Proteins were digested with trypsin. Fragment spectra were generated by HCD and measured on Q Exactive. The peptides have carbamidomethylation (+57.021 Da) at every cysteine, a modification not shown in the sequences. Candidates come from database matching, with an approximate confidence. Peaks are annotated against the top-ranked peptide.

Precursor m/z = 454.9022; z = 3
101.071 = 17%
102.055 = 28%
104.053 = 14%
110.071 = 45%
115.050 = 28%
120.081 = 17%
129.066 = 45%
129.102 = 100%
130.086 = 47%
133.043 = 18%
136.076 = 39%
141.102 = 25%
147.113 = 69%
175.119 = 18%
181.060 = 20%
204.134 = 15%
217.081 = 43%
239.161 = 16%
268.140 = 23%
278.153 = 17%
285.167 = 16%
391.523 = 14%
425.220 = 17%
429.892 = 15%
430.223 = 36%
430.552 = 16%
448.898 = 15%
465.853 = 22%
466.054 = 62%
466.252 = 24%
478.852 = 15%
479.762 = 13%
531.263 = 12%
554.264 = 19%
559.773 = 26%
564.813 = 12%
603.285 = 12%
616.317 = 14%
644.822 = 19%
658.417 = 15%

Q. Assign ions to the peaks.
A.
147.11 y1 +K
278.15 y2 +M
425.22 y3 +F
554.26 y4 +E
285.17 b2 +QR
129.10 y1-18
130.09 y1-17
268.14 b2-17
101.07 a1
448.90 prec-18^3+
102.06 imm E
104.05 imm M
120.08 imm F

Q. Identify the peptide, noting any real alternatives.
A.
  QRPQGK(+114.04)EFMK: 0.99

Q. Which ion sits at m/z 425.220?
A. At m/z 425.220: y3, corresponding to the last 3 residues (FMK), charge 1+.

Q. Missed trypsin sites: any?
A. The peptide contains none.

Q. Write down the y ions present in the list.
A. y1, y2, y3 and y4.

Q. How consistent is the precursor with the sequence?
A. m/z (calc) = 454.9031; error = -1.9 ppm.